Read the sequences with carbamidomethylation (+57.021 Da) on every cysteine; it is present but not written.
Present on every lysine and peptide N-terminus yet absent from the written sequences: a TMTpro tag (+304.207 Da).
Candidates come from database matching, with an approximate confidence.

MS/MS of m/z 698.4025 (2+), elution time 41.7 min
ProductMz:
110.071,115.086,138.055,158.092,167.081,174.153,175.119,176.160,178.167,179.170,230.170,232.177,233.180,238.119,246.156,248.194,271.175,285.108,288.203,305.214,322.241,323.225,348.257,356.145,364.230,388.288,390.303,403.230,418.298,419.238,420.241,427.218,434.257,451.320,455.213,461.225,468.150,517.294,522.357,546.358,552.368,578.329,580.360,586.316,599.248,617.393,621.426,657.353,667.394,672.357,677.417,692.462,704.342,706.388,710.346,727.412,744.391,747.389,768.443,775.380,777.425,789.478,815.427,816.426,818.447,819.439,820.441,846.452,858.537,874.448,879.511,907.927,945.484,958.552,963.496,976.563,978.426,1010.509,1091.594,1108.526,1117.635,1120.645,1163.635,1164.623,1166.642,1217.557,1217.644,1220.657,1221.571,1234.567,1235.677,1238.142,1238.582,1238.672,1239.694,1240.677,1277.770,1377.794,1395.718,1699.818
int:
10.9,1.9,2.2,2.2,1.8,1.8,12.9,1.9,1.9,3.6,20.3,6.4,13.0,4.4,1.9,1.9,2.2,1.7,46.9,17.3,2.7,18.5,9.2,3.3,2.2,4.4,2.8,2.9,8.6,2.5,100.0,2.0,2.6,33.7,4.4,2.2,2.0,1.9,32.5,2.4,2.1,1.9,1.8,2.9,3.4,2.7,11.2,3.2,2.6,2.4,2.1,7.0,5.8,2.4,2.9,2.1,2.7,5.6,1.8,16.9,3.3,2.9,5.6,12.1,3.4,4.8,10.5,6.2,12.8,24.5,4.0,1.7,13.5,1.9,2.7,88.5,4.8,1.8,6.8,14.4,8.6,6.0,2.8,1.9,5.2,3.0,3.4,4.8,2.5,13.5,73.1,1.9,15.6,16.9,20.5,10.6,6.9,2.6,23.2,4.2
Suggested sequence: DPDLEAK
Probability: 0.40
Assignments: cleaved tag at 305.214; b1 at 420.241; y1 at 451.320; int. PDLE at 455.213; b2 at 517.294; y2 at 522.357; a5 at 846.452; b5 at 874.448; y5 at 879.511; b6 at 945.484; y6-H2O at 958.552; y6 at 976.563
Further peaks fit a co-eluting peptide: LCAGASEDIR (2+), giving y1 at 175.119; y2 at 288.203; y3 at 403.230; b2 at 578.329; b4 at 706.388; b5 at 777.425; y9 at 978.426; b8 at 1108.526

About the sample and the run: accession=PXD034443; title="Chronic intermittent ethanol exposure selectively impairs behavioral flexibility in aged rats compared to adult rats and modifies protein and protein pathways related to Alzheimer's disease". Sample from Rattus norvegicus. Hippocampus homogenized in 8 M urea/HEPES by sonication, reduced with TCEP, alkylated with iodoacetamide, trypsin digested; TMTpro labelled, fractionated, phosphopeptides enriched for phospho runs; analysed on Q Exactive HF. Recorded for this sample: material: hippocampus; time: aged (70 weeks old at start); tmt mix: ethanol gavage and water gavage rats; fraction: 19. Cleavage enzyme: trypsin. The data come from Q Exactive HF.